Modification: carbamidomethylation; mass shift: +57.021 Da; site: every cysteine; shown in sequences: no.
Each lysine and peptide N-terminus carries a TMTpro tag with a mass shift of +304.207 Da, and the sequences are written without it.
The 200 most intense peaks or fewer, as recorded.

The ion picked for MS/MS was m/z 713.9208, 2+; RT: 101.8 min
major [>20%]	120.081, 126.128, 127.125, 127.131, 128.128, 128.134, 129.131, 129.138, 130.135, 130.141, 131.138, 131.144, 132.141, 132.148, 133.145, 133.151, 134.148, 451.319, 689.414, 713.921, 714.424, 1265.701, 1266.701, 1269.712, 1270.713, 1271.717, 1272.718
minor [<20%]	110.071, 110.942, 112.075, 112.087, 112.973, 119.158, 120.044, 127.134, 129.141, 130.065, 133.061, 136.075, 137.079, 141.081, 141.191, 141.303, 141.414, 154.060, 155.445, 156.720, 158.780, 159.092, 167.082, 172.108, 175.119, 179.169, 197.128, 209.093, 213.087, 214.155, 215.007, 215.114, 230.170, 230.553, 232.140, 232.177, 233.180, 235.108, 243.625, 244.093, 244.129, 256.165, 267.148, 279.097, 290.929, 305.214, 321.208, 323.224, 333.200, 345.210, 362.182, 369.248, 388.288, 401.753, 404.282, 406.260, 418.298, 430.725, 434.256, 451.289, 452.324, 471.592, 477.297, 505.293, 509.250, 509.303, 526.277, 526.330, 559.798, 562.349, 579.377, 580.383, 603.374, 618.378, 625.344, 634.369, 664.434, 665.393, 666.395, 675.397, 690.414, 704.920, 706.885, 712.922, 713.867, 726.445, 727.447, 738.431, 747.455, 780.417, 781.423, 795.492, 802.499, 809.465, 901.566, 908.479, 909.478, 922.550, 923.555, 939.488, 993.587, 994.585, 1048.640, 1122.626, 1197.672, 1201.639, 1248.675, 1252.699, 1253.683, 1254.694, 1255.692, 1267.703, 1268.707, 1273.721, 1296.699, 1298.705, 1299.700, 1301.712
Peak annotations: 175.119 [y1 +R], 232.140 [y2 +G], 526.277 [y4 +FF], 625.344 [y5 +V], 738.431 [y6 +I], 809.465 [y7 +A], 922.550 [y8 +L], 993.587 [y9 +A], 434.256 [b1 +E], 505.293 [b2 +A], 618.378 [b3 +L], 689.414 [b4 +A], 802.499 [b5 +I], 901.566 [b6 +V], 1048.640 [b7 +F], 215.114 [y2-NH3], 362.182 [y3-NH3], 509.250 [y4-NH3], 406.260 [a1], 477.297 [a2], 704.920 [parent-H2O++], 713.921 [parent++], 256.165 [internal ALA], 369.248 [internal ALAI], 112.087 [imm R-NH3], 120.081 [imm F], 305.214 [intact tag], 126.128 [tag reporter], 127.125 [tag reporter], 127.131 [tag reporter], 127.134 [tag reporter], 128.128 [tag reporter], 128.134 [tag reporter], 129.131 [tag reporter], 129.138 [tag reporter], 129.141 [tag reporter], 130.135 [tag reporter], 130.141 [tag reporter], 131.138 [tag reporter], 131.144 [tag reporter], 132.141 [tag reporter], 132.148 [tag reporter], 133.145 [tag reporter], 133.151 [tag reporter], 134.148 [tag reporter], 690.414 [b4 iso1], 714.424 [parent++ iso1], 923.555 [y8 iso1], 994.585 [y9 iso1]
Candidate: EALAIVFFGR
Chance of being right: 0.99
Lower-ranked matches: nothing close
Modifications: only the fixed ones; Chemical formula: C62[13C]7H108N14[15N]2O16; Theoretical neutral mass: 1425.8305 Da; Mass error: -2.4 ppm; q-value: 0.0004; Protein: Amine oxidase [copper-containing] 3 (AOC3, Q16853); Species: Homo sapiens; Neutral mass: 1425.827 Da

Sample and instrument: Species of origin: Homo sapiens. The proteins had been digested by trypsin. Instrument: Orbitrap Exploris 480, HCD.